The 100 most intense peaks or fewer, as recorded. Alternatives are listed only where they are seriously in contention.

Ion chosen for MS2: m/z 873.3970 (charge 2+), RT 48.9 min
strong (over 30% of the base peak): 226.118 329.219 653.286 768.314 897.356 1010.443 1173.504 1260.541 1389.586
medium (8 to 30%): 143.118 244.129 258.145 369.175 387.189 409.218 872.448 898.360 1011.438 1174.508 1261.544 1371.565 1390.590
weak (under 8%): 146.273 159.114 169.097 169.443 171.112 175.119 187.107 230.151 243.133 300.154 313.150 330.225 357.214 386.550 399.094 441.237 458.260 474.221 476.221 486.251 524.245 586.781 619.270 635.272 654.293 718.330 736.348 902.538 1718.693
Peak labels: 175.12 (y1 +R), 409.22 (y3 +SF), 524.25 (y4 +D), 653.29 (y5 +E), 768.31 (y6 +D), 897.36 (y7 +E), 1010.44 (y8 +I), 1173.50 (y9 +Y), 1260.54 (y10 +S), 1389.59 (y11 +E), 187.11 (b2 +VS), 244.13 (b3 +G), 357.21 (b4 +L), 486.25 (b5 +E), 736.35 (b7 +SY), 635.27 (y5-H2O), 1371.57 (y11-H2O), 169.10 (b2-H2O), 226.12 (b3-H2O), 718.33 (b7-H2O), 159.11 (a2), 329.22 (a4), 458.26 (a5), 143.12 (int(GL-CO)), 171.11 (int(GL)), 243.13 (int(LE)), 258.15 (int(SGL)), 300.15 (int(GLE)), 387.19 (int(SGLE)), 330.23 (a4 isotope), 654.29 (y5 isotope), 898.36 (y7 isotope), 1174.51 (y9 isotope), 1261.54 (y10 isotope), 1390.59 (y11 isotope)
Leading candidate: VSGLESYIEDEDSFR
Estimated probability: 99%
Also possible: nothing close
Molecular formula: C75H112N18O30; Precursor mass error: +0.2 ppm; Matched intensity: 89%; Bonds covered: 12 of 14; Stretches of unproven order: V1-S2, S13-F14

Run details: Taxonomy: Homo sapiens. Precursor fragmentation: HCD.